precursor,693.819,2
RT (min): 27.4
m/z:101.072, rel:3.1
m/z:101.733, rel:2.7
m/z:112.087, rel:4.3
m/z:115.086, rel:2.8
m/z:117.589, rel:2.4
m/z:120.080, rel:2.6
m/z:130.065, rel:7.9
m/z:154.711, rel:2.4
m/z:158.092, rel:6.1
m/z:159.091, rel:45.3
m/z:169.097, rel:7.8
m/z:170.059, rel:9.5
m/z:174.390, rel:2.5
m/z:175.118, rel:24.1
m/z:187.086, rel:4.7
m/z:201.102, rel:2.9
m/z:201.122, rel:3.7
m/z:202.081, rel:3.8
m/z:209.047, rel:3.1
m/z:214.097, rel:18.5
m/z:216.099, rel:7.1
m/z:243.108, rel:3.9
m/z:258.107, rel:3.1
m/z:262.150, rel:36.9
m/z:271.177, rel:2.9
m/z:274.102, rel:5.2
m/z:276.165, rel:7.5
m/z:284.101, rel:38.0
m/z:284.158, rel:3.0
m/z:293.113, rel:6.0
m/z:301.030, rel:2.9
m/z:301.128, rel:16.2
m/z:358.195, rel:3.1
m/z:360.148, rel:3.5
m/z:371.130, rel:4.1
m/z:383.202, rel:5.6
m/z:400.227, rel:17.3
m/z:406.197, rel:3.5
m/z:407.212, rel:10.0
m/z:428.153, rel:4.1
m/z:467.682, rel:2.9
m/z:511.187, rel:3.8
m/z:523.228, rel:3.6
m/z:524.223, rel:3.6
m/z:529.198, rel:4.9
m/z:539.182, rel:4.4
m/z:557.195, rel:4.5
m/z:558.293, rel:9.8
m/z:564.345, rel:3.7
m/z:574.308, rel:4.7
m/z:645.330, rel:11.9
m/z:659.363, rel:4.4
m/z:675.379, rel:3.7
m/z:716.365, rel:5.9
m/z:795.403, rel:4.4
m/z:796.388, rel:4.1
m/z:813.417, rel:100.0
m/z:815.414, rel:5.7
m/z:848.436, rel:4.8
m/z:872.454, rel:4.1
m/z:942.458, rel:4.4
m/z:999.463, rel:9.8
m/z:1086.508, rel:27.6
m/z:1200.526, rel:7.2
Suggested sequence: WNSGEPASGTPAGR (99%)
Monoisotopic mass: 1385.6324 Da
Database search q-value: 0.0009
Source protein: Uncharacterized protein (NITMOv2_4476, A0A0K2GIT2)
Position in protein: 76-89
Taxon: Nitrospira moscoviensis
Measured neutral mass: 1385.623 Da
Termini: one end was not made by the enzyme
Residues whose order the peaks leave open: W1-N2, S3-G4, G9-T10, P11-G13
Assignments: y(1) (175.118) | y(4) (400.227) | y(6) (558.293) | y(7) (645.330) | y(8) (716.365) | y(9) (813.417) | y(9)++ (407.212) | y(10) (942.458) | y(12) (1086.508) | b(2) (301.128) | y(1)-NH3 (158.092) | y(4)-NH3 (383.202) | y(9)-H2O (795.403) | y(9)-NH3 (796.388) | b(2)-NH3 (284.101) | b(3)-NH3 (371.130) | b(4)-NH3 (428.153) | b(5)-NH3 (557.195) | internal PA (169.097) | internal NS (202.081) | internal ASG (216.099) | internal SGE (274.102) | imm(R-NH3) (112.087) | imm(W) (159.091)

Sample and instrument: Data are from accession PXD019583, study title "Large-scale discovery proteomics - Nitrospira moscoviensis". Source organism: Nitrospira moscoviensis. Experimental condition: run type: fraction series; strain: M-1; genome: NZ_CP011801.1; material: cells; medium: NOB mineral salts medium with nitrite; setting: membrane bioreactor, steady state; extract: soluble protein fraction, high pH reversed-phase fractionated; fraction: high pH fraction 3. Protease for the digest: trypsin. Instrument = Q Exactive.